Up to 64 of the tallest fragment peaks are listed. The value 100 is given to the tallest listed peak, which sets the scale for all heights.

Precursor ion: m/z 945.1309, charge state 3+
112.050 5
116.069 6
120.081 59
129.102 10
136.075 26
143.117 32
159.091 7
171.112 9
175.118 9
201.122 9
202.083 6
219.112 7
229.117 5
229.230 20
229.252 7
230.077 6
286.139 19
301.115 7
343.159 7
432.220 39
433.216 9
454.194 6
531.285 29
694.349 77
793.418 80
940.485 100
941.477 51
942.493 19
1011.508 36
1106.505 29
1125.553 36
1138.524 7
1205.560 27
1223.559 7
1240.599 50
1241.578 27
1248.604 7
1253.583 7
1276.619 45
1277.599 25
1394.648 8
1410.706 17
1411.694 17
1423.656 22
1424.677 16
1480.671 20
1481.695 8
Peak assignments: 175.118 -> y1 +R, 432.220 -> y3 +QE, 531.285 -> y4 +V, 694.349 -> y5 +Y, 793.418 -> y6 +V, 940.485 -> y7 +F, 1011.508 -> y8 +A, 1125.553 -> y9 +N, 1240.599 -> y10 +D, 1410.706 -> y12 +GI, 171.112 -> b2 +AV, 286.139 -> b3 +D, 343.159 -> b4 +G, 1106.505 -> b10, 1205.560 -> b11 +V, 1276.619 -> b12 +A, 1223.559 -> y10-NH3, 143.117 -> a2, 201.122 -> LS internal, 202.083 -> DN-CO internal, 219.112 -> AF internal, 229.117 -> EV internal, 230.077 -> DN internal, 301.115 -> DNA internal, 120.081 -> Imm-F, 136.075 -> Imm-Y
Sequence: AVDGLSYRDEVAFGIDNAFVYVQER
Assignment confidence: 99%
Modified residues: none
Molecular formula: C127H189N33O41
Calculated monoisotopic mass: 2832.3719 Da
Precursor mass error: -0.4 ppm
Backbone bonds with an ion: 16 of 24
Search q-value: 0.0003
From protein: DUF3466 family protein (VC_1485, Q9KRZ8)
Precursor neutral mass: 2832.371 Da
Order taken from the database: A1-V2, L5-E10, G14-I15, Q23-E24

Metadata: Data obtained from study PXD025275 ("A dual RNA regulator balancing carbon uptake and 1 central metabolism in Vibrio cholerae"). The material is from Vibrio cholerae O1 biovar El Tor str. N16961. Anti-FLAG co-immunoprecipitation from mid-log LB cultures; SP3 cleanup, reduction, alkylation, trypsin digestion; nanoLC on Acclaim PepMap C18 (50 cm) coupled to Q Exactive Plus; Proteome Discoverer SequestHT search. Experimental condition: material: cell lysate immunoprecipitate; genotype: wild type with empty vector control; treatment: anti-FLAG pull-down; medium: LB; time: mid-log phase. Protease for the digest: trypsin. Spectra from Q Exactive Plus, fragmentation method HCD.